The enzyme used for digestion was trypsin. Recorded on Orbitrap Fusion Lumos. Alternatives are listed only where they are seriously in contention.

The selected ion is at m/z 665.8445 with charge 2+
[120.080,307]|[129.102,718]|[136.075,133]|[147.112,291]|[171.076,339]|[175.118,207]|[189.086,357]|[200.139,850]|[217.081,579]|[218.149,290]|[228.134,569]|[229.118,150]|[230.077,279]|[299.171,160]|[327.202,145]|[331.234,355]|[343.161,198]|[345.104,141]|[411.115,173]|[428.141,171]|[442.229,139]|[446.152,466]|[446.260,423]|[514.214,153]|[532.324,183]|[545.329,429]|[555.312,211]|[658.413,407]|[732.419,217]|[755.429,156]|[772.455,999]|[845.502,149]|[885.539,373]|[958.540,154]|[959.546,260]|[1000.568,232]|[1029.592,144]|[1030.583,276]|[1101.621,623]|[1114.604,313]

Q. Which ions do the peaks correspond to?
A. y7 = 772.455, y2-H2O = 200.139, y1-H2O = 129.102, b2 = 217.081, int. IN = 228.134, b4 = 446.152, y5 = 545.329, y4 = 446.260, y6 = 658.413, y8 = 885.539, a2 = 189.086, y3 = 331.234, y10 = 1114.604, y1 = 147.112, y2 = 218.149, int. DN = 230.077, y9 = 1000.568, int. NDI = 343.161, b4-H2O = 428.141, y7-NH3 = 755.429, int. DI = 229.118, int. NLV = 327.202, int. DND = 345.104, int. NLVD = 442.229

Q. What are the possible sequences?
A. TDNDINLVDLAK
Confidence: 99%

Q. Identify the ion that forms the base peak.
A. The peak at m/z 772.455 belongs to y7, i.e. the last 7 residues (NLVDLAK), charge 1+.